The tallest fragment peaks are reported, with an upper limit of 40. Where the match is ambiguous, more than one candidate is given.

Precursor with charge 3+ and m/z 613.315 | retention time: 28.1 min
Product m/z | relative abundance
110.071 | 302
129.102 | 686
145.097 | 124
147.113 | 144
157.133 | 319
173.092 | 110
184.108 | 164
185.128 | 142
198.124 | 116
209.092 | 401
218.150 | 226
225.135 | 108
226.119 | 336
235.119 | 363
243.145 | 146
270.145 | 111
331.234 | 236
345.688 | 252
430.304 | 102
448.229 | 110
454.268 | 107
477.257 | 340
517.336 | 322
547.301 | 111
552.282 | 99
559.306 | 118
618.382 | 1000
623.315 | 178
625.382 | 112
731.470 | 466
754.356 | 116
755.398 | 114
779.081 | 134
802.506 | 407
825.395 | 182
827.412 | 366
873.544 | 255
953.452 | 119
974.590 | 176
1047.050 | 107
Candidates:
1. ALAVRNPYQAMAVYDR | 90%
Modifications: none
Theoretical neutral mass: 1836.9305 Da
Protein: Uncharacterized protein (Amuc_1473, B2UL22)
Protein positions: 168-183
Protein's organism: Akkermansia muciniphila
Measured neutral mass: 1836.923 Da
Stretches of unproven order: A1-L2, A3-N6, P7-Y8, V13-R16
Peak annotations:
a2 157.133
b2 185.128
y4 552.282
y5 623.315
b6 625.382
y6 754.356
y7 825.395
y14²⁺ 827.412
y8 953.452
Probably co-isolated: NKPHVNVGTIGHVDHGKTSLTAAITSVLAK/5 at m/z 613.94, with y1 147.113, y2 218.150, b2 243.145, y3 331.234, y4 430.304, b4 477.257, y5 517.336, y6 618.382, y7 731.470, y8 802.506, y9 873.544, y10 974.590

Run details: Derived from Akkermansia muciniphila ATCC BAA-835. Experimental condition: strain: MucT (ATCC BAA-835); material: cells; medium: basal medium; treatment: vehicle control; time: 21 h. Enzymatic digestion was performed using trypsin. MS2 spectra: HCD, acquired on Orbitrap Exploris 480.